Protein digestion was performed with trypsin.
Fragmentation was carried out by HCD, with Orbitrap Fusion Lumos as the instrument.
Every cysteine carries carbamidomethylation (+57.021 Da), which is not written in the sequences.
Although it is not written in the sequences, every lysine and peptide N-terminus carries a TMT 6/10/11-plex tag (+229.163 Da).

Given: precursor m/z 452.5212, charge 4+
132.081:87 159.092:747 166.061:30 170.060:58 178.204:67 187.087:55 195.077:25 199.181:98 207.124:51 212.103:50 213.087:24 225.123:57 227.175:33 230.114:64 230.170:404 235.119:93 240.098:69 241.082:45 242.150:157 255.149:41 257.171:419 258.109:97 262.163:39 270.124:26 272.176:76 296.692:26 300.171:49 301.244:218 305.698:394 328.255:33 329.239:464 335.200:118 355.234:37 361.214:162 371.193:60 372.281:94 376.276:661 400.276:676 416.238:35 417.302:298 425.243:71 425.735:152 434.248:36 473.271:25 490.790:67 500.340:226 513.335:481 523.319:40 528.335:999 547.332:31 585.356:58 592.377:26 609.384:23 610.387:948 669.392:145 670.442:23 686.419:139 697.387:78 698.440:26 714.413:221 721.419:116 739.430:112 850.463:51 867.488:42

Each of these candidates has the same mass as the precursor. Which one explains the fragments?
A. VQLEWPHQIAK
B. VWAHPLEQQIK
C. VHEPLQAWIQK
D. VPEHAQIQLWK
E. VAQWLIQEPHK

E, that is, VAQWLIQEPHK. The matched b and y ions number 2 for A, 2 for B, 2 for C, 2 for D and 14 for E.

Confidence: 0.99
Labelled peaks: 376.276 = y1, 513.335 = y2, 257.171 = y2++, 610.387 = y3, 305.698 = y3++, 739.430 = y4, 867.488 = y5, 434.248 = y5++, 490.790 = y6++, 547.332 = y7++, 329.239 = b1, 400.276 = b2, 528.335 = b3, 714.413 = b4, 592.377 = y3-H2O, 721.419 = y4-H2O, 361.214 = y4-H2O++, 850.463 = y5-NH3, 425.243 = y5-H2O++, 425.735 = y5-NH3++, 697.387 = b4-NH3, 301.244 = a1, 372.281 = a2, 500.340 = a3, 686.419 = a4, 199.181 = LI-CO internal, 207.124 = PH-CO internal, 227.175 = LI internal, 230.114 = QE-CO internal, 235.119 = PH internal, 240.098 = QE-H2O internal, 242.150 = IQ internal, 258.109 = QE internal, 272.176 = WL-CO internal, 300.171 = WL internal, 355.234 = LIQ internal, 371.193 = IQE internal, 159.092 = imm W, 230.170 = tag ion